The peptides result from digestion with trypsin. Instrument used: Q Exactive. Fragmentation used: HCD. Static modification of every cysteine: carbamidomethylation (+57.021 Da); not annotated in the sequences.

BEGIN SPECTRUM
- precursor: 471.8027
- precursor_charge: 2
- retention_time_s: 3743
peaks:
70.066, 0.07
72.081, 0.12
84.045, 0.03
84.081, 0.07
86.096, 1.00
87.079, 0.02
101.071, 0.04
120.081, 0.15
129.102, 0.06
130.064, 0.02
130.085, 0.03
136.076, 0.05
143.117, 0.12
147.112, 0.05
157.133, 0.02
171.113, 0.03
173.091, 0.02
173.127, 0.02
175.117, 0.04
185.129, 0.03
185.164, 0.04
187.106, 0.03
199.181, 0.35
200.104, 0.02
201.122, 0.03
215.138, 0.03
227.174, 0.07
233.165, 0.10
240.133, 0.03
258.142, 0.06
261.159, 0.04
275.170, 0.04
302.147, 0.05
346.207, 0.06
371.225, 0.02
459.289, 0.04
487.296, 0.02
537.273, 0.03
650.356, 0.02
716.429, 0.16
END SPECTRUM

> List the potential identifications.
LIGSILAQK, high

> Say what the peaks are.
m/z 84.045: immonium Q-NH3
m/z 84.081: immonium K-NH3
m/z 86.096: immonium L/I
m/z 101.071: immonium Q
m/z 129.102: y1-H2O
m/z 130.085: y1-NH3
m/z 143.117: int(IG-CO)
m/z 147.112: y1
m/z 157.133: int(LA-CO)
m/z 171.113: int(IG)
m/z 173.127: int(SI-CO)
m/z 185.129: int(LA)
m/z 199.181: a2
m/z 200.104: int(AQ)
m/z 201.122: int(SI)
m/z 227.174: b2
m/z 258.142: y2-NH3
m/z 275.170: y2
m/z 346.207: y3
m/z 371.225: b4
m/z 459.289: y4
m/z 716.429: y7